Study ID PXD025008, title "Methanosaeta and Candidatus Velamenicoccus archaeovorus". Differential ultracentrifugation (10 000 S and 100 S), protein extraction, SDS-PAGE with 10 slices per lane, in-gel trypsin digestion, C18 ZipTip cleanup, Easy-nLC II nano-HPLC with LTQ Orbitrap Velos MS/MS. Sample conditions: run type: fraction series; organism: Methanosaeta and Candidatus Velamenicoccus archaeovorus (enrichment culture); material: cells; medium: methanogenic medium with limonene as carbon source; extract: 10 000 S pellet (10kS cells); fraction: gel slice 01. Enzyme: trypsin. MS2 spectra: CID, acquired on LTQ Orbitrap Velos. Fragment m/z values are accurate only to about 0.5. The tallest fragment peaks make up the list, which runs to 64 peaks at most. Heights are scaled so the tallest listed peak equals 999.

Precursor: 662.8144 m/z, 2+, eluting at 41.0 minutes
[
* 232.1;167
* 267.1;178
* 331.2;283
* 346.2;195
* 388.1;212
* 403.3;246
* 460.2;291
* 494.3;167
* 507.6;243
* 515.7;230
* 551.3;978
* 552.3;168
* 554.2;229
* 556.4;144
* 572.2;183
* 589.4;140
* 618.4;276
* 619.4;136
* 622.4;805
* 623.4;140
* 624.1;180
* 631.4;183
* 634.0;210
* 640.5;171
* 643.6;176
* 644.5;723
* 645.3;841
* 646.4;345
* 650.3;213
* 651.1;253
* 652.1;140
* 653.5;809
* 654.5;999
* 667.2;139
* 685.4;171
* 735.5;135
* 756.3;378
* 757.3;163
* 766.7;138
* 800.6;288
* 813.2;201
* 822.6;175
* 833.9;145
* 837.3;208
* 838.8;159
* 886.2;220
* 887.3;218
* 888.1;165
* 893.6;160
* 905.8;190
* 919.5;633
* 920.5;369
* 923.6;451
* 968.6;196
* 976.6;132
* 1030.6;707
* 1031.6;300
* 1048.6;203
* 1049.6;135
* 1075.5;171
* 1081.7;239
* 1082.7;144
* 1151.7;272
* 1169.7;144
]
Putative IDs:
1. EM[+15.9949]EPSLAGYVGR | 0.99
Modified residues: oxidation on M2
Precursor error: +1.0 ppm
Bond coverage: 9 of 11
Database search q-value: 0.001
Stretches of unproven order: E1-M2, G11-R12
Ions assigned: 232.1 (y2), 331.2 (y3), 388.1 (b3-H2O), 460.2 (y9²⁺), 494.3 (y4), 551.3 (y5), 552.3 (y5 iso1), 572.2 (b5-H2O), 622.4 (y6), 623.4 (y6 iso1), 653.5 (p-H2O²⁺), 685.4 (b6-H2O), 735.5 (y7), 756.3 (b7-H2O), 757.3 (b7-H2O iso1), 822.6 (y8), 919.5 (y9), 920.5 (y9 iso1), 976.6 (b9-H2O), 1048.6 (y10), 1049.6 (y10 iso1), 1075.5 (b10-H2O)